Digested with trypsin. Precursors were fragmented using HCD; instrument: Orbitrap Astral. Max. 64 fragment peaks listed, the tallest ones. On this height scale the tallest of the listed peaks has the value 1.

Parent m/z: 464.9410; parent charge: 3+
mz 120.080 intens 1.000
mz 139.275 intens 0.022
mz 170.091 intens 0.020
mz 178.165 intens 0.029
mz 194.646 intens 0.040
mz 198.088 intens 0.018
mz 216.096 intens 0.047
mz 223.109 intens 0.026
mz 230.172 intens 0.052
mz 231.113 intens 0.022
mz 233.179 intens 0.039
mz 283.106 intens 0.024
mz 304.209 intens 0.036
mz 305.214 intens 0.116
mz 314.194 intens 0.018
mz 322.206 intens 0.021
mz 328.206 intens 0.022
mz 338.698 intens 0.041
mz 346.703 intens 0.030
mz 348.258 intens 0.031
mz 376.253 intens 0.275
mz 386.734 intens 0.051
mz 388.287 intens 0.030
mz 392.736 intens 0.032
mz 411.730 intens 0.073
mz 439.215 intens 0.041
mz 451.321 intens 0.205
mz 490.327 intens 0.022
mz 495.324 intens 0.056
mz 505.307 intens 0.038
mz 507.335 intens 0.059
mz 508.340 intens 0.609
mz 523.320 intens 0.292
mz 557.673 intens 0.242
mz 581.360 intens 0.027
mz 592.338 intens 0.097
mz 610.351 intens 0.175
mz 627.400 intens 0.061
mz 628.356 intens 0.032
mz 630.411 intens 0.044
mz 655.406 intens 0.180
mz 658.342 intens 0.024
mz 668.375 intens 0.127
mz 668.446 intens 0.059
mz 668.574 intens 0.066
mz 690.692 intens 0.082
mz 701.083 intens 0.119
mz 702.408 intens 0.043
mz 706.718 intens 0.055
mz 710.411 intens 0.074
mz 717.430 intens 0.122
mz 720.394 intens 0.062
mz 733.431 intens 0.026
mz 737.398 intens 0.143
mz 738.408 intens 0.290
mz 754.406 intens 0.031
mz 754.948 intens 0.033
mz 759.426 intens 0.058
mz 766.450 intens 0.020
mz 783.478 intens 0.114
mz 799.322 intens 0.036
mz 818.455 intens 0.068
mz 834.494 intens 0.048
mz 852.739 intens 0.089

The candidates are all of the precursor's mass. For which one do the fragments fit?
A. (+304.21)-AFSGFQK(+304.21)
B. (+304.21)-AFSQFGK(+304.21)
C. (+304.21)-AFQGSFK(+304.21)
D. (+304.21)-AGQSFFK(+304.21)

B, which is (+304.21)-AFSQFGK(+304.21). b and y ion matches: 5 for A, 9 for B, 3 for C and 2 for D.

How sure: 98%
Peaks accounted for: 120.08 imm. F, 198.09 internal-SQ-H2O, 216.10 internal-SQ, 305.21 intact tag, 328.21 y3(2+), 348.26 a1, 376.25 b1, 451.32 y1, 490.33 y2-H2O, 495.32 a2, 505.31 b2-H2O, 508.34 y2, 523.32 b2, 592.34 b3-H2O, 610.35 b3, 655.41 y3, 710.41 a4, 720.39 b4-H2O, 738.41 b4, 766.45 y4-NH3, 783.48 y4